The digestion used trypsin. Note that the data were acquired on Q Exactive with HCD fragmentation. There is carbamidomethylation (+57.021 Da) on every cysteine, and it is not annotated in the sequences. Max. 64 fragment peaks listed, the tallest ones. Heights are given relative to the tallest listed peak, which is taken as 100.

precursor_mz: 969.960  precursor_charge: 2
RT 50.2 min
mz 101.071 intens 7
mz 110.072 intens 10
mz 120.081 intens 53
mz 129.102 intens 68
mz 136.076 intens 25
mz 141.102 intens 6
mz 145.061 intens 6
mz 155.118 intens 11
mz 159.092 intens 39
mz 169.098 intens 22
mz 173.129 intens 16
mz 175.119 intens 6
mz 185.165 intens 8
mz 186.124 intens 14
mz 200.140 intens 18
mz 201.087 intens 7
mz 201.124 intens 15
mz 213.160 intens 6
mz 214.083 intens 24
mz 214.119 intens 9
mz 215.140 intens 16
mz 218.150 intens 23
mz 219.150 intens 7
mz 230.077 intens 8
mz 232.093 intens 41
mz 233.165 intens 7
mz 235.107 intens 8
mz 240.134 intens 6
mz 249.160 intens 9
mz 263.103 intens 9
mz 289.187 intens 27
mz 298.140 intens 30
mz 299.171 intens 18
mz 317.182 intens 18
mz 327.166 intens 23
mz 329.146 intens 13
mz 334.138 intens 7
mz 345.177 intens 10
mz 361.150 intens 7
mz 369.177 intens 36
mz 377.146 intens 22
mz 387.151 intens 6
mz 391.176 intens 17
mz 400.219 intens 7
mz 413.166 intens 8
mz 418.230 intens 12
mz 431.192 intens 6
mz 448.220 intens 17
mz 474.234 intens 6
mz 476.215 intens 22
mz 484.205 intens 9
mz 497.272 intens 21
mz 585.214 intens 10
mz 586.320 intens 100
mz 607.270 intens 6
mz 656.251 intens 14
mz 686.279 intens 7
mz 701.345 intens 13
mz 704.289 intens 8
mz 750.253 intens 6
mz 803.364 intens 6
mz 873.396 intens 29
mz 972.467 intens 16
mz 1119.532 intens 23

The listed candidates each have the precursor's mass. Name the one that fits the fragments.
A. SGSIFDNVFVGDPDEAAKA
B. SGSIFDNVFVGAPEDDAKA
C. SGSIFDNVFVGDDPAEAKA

Option C.

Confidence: very strong, 99%
Identified fragments:
F immonium: 120.081
PA-CO internal: 141.102
b2: 145.061
PA internal: 169.098
NV-CO internal: 186.124
y2-H2O: 200.140
AE internal: 201.087
y2-NH3: 201.124
b3-H2O: 214.083
NV internal: 214.119
y2: 218.150
DN internal: 230.077
b3: 232.093
FD-CO internal: 235.107
FD internal: 263.103
y3: 289.187
PAE internal: 298.140
a4: 317.182
b4-H2O: 327.166
DNV internal: 329.146
b4: 345.177
PAEA internal: 369.177
FDN internal: 377.146
VGDD internal: 387.151
y4-H2O: 400.219
DPAE internal: 413.166
y4: 418.230
b5-H2O: 474.234
FDNV internal: 476.215
PAEAK internal: 497.272
y6: 586.320
b6: 607.270
y7: 701.345
b7-NH3: 704.289
b8-NH3: 803.364
y9: 873.396
y10: 972.467
y11: 1119.532